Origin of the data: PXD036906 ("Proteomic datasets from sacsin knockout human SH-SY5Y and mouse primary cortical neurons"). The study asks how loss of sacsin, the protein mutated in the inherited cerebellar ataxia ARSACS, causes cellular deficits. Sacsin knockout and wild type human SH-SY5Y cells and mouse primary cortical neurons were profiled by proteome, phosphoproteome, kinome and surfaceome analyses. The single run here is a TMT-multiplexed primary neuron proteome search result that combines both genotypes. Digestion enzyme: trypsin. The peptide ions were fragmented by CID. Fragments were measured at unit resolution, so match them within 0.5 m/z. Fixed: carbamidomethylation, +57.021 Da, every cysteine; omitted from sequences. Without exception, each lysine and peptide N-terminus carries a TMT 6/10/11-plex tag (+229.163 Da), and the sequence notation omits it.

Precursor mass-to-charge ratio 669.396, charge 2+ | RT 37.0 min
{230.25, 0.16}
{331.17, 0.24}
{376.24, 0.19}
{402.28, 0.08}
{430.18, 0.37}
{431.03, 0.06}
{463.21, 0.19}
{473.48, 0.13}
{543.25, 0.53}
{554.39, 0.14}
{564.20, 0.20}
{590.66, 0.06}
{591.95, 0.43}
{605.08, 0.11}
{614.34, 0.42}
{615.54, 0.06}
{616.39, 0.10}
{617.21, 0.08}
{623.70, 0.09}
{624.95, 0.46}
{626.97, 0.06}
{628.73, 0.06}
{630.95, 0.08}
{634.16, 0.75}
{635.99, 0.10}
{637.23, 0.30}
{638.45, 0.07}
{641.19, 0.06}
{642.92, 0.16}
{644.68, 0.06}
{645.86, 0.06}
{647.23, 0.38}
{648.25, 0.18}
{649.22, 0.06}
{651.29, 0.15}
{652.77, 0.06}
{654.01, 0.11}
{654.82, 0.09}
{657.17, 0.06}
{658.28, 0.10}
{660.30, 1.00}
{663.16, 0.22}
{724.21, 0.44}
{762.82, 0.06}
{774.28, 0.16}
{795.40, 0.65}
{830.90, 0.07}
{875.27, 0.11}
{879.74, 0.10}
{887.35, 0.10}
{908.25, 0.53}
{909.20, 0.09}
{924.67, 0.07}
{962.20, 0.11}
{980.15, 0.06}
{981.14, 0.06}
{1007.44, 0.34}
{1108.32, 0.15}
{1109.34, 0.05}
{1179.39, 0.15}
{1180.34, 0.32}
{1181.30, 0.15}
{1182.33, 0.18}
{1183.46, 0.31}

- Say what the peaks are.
  m/z 331.17: b1
m/z 376.24: y1
m/z 402.28: a2
m/z 430.18: b2
m/z 431.03: b2 13C
m/z 463.21: y2
m/z 543.25: b3
m/z 564.20: y3
m/z 614.34: b4
m/z 660.30: p-H2O++
m/z 724.21: y4
m/z 774.28: b5
m/z 795.40: y5
m/z 875.27: b6
m/z 908.25: y6
m/z 909.20: y6 13C
m/z 962.20: b7
m/z 1007.44: y7

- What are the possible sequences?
  TVLACTSK, almost certain, 99%

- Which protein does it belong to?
  Zinc finger and BTB domain containing 16 (Zbtb16, Q3UQ17), residues 50 to 57.

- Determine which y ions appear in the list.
  y1, y2, y3, y4, y5, y6 and y7.

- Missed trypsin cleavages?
  There are none.